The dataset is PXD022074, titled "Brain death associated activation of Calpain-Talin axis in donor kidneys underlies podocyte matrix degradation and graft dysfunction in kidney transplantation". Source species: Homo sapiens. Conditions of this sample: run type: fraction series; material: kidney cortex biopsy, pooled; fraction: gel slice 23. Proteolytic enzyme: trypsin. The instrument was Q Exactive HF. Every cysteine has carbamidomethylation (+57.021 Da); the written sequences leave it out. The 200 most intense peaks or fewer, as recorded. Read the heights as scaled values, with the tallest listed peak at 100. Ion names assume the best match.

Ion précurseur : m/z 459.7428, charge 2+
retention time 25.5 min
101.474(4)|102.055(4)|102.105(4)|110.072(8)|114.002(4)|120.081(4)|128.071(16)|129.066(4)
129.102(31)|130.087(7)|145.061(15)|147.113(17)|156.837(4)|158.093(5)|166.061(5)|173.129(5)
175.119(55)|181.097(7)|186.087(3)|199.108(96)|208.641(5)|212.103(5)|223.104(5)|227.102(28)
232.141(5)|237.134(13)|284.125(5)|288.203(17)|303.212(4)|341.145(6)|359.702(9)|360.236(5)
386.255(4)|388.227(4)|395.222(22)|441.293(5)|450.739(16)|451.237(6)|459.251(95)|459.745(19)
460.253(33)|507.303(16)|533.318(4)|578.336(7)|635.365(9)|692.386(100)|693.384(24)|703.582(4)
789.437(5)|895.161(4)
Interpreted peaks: nothing assigned
Interpretation: not identified